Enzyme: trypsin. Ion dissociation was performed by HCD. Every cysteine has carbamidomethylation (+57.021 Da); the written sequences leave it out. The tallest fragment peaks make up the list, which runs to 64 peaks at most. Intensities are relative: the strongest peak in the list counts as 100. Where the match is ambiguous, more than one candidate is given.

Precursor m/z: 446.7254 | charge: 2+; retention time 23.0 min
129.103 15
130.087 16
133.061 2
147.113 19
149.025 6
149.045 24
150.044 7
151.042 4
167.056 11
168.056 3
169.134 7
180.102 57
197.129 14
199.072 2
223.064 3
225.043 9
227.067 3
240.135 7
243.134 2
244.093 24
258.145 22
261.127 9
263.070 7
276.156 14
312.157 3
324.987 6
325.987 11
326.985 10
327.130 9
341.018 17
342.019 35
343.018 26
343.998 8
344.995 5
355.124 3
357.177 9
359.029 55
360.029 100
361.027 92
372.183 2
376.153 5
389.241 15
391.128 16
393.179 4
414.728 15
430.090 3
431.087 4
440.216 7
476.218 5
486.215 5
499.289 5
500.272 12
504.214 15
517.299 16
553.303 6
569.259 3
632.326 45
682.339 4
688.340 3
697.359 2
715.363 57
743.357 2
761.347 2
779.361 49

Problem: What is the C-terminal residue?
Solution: K, lysine.

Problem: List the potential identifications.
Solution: IM[Oxidation]DQIEK (very strong, 99%)

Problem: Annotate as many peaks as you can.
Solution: 129.103 (y1-H2O); 130.087 (y1-NH3); 147.113 (y1); 197.129 (b2-CH4SO); 258.145 (y2-H2O); 261.127 (b2); 276.156 (y2); 312.157 (b3-CH4SO); 357.177 (int DQI); 376.153 (b3); 389.241 (y3); 391.128 (int M[Oxidation]DQ); 414.728 (precursor-CH4SO^2+); 440.216 (b4-CH4SO); 476.218 (a4); 499.289 (y4-H2O); 500.272 (y4-NH3); 504.214 (b4); 517.299 (y4); 553.303 (b5-CH4SO); 632.326 (y5); 682.339 (b6-CH4SO); 715.363 (y6-CH4SO); 761.347 (y6-H2O); 779.361 (y6)

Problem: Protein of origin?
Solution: Rab5 GDP/GTP exchange factor (RABGEF1, Q9UJ41), residues 207 to 213.

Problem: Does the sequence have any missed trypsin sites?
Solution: No.